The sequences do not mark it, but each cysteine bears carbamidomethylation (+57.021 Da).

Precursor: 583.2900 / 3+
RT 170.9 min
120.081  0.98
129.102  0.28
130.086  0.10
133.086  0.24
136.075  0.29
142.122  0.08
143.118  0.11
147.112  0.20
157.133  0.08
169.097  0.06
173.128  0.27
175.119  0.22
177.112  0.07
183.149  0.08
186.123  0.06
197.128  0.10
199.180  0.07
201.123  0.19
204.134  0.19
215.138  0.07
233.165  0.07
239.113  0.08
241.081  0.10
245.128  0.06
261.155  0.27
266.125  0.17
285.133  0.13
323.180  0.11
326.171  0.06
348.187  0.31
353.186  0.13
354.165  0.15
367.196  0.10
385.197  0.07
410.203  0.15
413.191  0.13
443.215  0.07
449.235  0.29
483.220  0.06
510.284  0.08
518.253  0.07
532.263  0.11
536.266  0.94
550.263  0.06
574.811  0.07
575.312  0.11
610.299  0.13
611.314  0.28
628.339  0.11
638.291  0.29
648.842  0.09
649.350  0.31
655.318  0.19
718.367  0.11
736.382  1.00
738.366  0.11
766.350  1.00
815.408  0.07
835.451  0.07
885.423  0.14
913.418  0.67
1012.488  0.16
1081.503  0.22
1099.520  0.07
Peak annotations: 147.112 is y1, 204.134 is y2, 261.155 is y3, 348.187 is y4, 449.235 is y5, 536.266 is y6, 649.350 is y7, 736.382 is y8, 835.451 is y9, 241.081 is b2, 354.165 is b3, 638.291 is b5, 766.350 is b6, 913.418 is b7, 1012.488 is b8, 1099.520 is b9, 550.263 is b9 2+, 129.102 is y1-H2O, 130.086 is y1-NH3, 186.123 is y2-H2O, 518.253 is y6-H2O, 718.367 is y8-H2O, 483.220 is b4-H2O, 1081.503 is b9-H2O, 326.171 is a3, 610.299 is a5, 885.423 is a7, 173.128 is internal SL-CO, 201.123 is internal SL, 266.125 is internal HQ, 285.133 is internal FH, 413.191 is internal FHQ, 120.081 is imm F
Call: (pyro)-QELFHQFVSLSTSGGK [99%]
Theoretical neutral mass: 1746.8577 Da | Mass error: -5.4 ppm | Share of listed intensity explained: 72% | Source protein: HEAT repeat-containing protein 1 (HEATR1, Q9H583) | Species: Homo sapiens | Precursor neutral mass: 1746.848 Da

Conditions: In terms of species, the sample is from Homo sapiens. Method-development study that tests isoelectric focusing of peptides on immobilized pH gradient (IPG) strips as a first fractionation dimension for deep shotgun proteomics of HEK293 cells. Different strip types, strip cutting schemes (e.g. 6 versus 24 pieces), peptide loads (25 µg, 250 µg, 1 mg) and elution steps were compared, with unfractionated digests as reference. Conditions of this sample: run type: fraction series; strain: HEK293; material: cells; dose: 250 µg peptide; fraction: 06. The digesting enzyme was trypsin. The method of fragmentation was HCD.